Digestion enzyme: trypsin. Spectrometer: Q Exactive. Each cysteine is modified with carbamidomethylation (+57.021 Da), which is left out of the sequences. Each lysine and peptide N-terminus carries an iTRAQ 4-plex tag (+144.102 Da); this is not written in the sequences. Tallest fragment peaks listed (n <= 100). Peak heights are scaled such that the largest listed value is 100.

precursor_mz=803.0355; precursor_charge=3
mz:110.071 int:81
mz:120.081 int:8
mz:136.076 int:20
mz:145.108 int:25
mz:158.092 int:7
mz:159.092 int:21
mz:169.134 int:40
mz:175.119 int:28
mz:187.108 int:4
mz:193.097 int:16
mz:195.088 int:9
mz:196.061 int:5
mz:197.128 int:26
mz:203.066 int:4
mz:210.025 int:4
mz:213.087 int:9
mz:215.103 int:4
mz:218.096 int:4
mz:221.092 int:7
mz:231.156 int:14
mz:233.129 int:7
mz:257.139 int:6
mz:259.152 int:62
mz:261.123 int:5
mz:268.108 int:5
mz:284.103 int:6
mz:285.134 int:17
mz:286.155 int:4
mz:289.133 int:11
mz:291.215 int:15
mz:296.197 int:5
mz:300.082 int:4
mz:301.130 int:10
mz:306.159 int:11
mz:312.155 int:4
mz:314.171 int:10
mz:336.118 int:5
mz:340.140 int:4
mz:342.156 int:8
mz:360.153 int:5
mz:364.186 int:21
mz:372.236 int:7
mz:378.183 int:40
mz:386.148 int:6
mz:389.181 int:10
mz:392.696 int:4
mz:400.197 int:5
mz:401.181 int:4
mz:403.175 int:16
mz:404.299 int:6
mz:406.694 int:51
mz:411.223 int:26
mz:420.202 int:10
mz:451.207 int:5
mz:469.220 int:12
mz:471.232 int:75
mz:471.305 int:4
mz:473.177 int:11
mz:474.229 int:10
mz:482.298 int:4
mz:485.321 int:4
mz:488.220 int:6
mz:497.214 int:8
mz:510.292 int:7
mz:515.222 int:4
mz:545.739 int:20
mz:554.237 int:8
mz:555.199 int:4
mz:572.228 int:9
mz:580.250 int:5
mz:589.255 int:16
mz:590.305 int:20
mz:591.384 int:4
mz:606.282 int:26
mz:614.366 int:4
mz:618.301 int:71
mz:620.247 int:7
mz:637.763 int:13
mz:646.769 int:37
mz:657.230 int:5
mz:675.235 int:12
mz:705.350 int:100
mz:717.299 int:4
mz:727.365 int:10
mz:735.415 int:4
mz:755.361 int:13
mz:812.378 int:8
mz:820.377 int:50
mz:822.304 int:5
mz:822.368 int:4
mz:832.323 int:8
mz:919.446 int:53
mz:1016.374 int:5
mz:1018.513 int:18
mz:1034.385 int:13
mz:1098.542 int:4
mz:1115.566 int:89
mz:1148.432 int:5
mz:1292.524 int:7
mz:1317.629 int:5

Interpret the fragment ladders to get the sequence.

Precursor m/z 803.0355 at 3+ works out to 2406.085 Da neutral mass.

y series, C-terminal residue first, counted from water plus a proton (19.018):
y1 175.119: +156.101 = R
y2 306.159: +131.040 = M
y3 420.202: +114.043 = N
y4 606.282: +186.080 = W
y5 705.350: +99.068 = V
y6 820.377: +115.027 = D
y7 919.446: +99.069 = V
y8 1018.513: +99.067 = V
y9 1115.566: +97.053 = P
y11 1317.629: +202.063 = tentatively A + M, or D + S, order unknown
End of the y ladder to MH+: 1089.46 = a gap of unknown composition

b series, read from the N-terminus, starting from a proton (1.007):
b1 259.152: +258.145 = N with the terminal +144.10
b3 471.232: +212.080 = tentatively D + P, order unknown
b4 618.301: +147.069 = F
b5 755.361: +137.060 = H
b6 812.378: +57.017 = G
b? 1292.524: +480.146 = a gap of unknown composition

b 812.378 plus y 1317.629 differs from the neutral mass plus two protons by 278.09 = tentatively D + Y, or F + M, or M + M(+15.99), order unknown

Putting the steps together: N(212.080 Da)FHG(278.09 Da)(202.063 Da)PVVDVWNMR. This is not a full sequence.

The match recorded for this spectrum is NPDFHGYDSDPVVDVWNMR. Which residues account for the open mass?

212.080 Da is PD, whose residues add up to 212.080.
278.09 Da is YD, whose residues add up to 278.090.
202.063 Da is SD, whose residues add up to 202.059.
Peptide mass: 2406.082 Da (calculated).

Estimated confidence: firm
Peak annotations: 110.071 [immonium H], 120.081 [immonium F], 136.076 [immonium Y], 145.108 [intact tag], 158.092 [y1-17], 159.092 [immonium W], 169.134 [internal PV-28], 175.119 [y1], 187.108 [internal VD-28], 193.097 [internal GY-28], 195.088 [internal HG], 197.128 [internal PV], 203.066 [internal DS], 213.087 [internal PD], 215.103 [internal VD], 221.092 [internal GY], 231.156 [a1], 257.139 [internal FH-28], 259.152 [b1], 285.134 [internal FH], 286.155 [internal VW], 289.133 [y2-17], 296.197 [internal PVV], 301.130 [internal WN], 306.159 [y2], 312.155 [internal DPV], 314.171 [internal VVD], 336.118 [internal GYD], 342.156 [internal FHG], 360.153 [internal PDF], 378.183 [b5^2], 400.197 [internal VWN], 401.181 [internal DVW], 403.175 [y3-17], 406.694 [b6^2], 411.223 [internal DPVV], 420.202 [y3], 471.232 [b3], 473.177 [internal HGYD], 497.214 [internal PDFH], 510.292 [internal PVVDV], 515.222 [internal DVWN], 545.739 [b8^2], 554.237 [internal PDFHG], 580.250 [b9-18^2], 589.255 [b9^2], 590.305 [a4], 606.282 [y4], 618.301 [b4], 637.763 [b10-18^2], 646.769 [b10^2], 705.350 [y5], 717.299 [internal PDFHGY], 727.365 [a5], 755.361 [b5], 812.378 [b6], 820.377 [y6], 919.446 [y7], 1018.513 [y8], 1098.542 [y9-17], 1115.566 [y9], 1292.524 [b10], 1317.629 [y11]